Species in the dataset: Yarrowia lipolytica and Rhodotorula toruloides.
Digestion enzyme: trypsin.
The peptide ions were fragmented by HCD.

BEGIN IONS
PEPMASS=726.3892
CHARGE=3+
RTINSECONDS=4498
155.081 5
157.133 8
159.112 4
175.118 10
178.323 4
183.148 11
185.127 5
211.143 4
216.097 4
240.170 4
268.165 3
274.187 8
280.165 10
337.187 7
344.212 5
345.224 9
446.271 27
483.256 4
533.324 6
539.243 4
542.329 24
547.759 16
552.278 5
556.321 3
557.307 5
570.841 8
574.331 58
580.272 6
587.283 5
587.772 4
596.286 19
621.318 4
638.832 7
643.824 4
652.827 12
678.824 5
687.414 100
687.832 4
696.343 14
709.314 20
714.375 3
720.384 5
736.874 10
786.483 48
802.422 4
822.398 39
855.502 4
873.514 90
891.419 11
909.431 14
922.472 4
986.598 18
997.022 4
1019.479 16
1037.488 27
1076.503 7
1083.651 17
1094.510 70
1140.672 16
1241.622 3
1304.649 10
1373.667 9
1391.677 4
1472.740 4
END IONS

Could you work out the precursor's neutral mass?
Neutral mass = 3 × (m/z − 1.00728) = 2176.146 Da.

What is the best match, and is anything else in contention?
ALEEHEISQGPLSVLQTAVR
ID confidence: very strong

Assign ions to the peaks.
- internal-GP, 155.08
- a2, 157.13
- y1, 175.12
- internal-PL-CO, 183.15
- b2, 185.13
- internal-PL, 211.14
- internal-SQ, 216.10
- internal-GPL, 268.17
- y2, 274.19
- y6 2+, 344.21
- y3, 345.22
- y4, 446.27
- y10-H2O 2+, 533.32
- b10-NH3 2+, 539.24
- y10 2+, 542.33
- b10 2+, 547.76
- a5, 552.28
- y5-H2O, 556.32
- y5-NH3, 557.31
- y11 2+, 570.84
- y5, 574.33
- b5, 580.27
- b11-H2O 2+, 587.28
- b11-NH3 2+, 587.77
- b11 2+, 596.29
- b12-H2O 2+, 643.82
- b12 2+, 652.83
- y6, 687.41
- b13-NH3 2+, 687.83
- b13 2+, 696.34
- b6, 709.31
- p-H2O 3+, 720.38
- b14-H2O 2+, 736.87
- y7, 786.48
- b15 2+, 802.42
- b7, 822.40
- y8-H2O, 855.50
- y8, 873.51
- b8-H2O, 891.42
- b8, 909.43
- y9, 986.60
- y18 2+, 997.02
- b9-H2O, 1019.48
- b9, 1037.49
- b10-H2O, 1076.50
- y10, 1083.65
- b10, 1094.51
- y11, 1140.67
- b12, 1304.65
- b13-H2O, 1373.67
- b13, 1391.68
- b14-H2O, 1472.74

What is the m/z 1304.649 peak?
The peak at m/z 1304.649 belongs to b12, i.e. the first 12 residues (ALEEHEISQGPL), charge 1+.

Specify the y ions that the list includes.
y1, y2, y3, y4, y5, y6, y7, y8, y9, y10, y11 and y18.

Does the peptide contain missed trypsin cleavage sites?
The peptide contains none.